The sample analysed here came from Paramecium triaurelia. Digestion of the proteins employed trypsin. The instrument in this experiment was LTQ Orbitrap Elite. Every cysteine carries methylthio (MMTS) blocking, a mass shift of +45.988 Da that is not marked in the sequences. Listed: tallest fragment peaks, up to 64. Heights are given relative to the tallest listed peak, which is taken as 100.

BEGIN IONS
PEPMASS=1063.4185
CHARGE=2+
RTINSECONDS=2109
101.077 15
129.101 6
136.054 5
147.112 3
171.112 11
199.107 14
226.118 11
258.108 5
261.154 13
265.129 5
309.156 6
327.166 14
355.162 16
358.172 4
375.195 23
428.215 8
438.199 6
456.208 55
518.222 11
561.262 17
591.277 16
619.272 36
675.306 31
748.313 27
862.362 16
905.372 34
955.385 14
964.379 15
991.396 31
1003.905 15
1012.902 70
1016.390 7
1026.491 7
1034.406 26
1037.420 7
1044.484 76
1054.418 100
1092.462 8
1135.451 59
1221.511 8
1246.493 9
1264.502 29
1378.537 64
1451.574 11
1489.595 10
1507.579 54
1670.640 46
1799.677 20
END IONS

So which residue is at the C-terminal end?
Lysine [K].

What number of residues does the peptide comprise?
Its length is 18 residues.

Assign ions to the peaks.
147.112 (y1 +K); 261.154 (y2 +N); 375.195 (y3 +N); 561.262 (y5 +GE); 675.306 (y6 +N); 905.372 (y8 +DD); 1034.406 (y9 +E); 1135.451 (y10 +T); 1264.502 (y11 +E); 1378.537 (y12 +N); 1507.579 (y13 +E); 1670.640 (y14 +Y); 1799.677 (y15 +E); 964.379 (y16²⁺ +Q); 1012.902 (y17²⁺ +P); 199.107 (b2 +TP); 327.166 (b3 +Q); 456.208 (b4 +E); 619.272 (b5 +Y); 748.313 (b6 +E); 862.362 (b7 +N); 991.396 (b8 +E); 1092.462 (b9 +T); 1221.511 (b10 +E); 129.101 (y1-H2O); 358.172 (y3-NH3); 1016.390 (y9-H2O); 1246.493 (y11-H2O); 1489.595 (y13-H2O); 955.385 (y16-H2O²⁺); 1003.905 (y17-H2O²⁺); 309.156 (b3-H2O); 438.199 (b4-H2O); 171.112 (a2); 428.215 (a4); 591.277 (a5); 1054.418 (precursor-H2O²⁺); 226.118 (internal PQ); 258.108 (internal QE); 355.162 (internal PQE); 518.222 (internal PQEY)

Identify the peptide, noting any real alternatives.
TPQEYENETEDDNGENNK [90%]

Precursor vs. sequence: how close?
The calculated m/z equals 1063.4251; accordingly, the error equals -6.2 ppm.

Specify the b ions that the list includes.
b2, b3, b4, b5, b6, b7, b8, b9 and b10.

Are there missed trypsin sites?
No, none.

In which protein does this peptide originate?
ubiquitinyl hydrolase 1 (POCTA_138.1.T0430143, A0A8S1UI42, Paramecium octaurelia), residues 895 to 912 (shared; other genes: 1).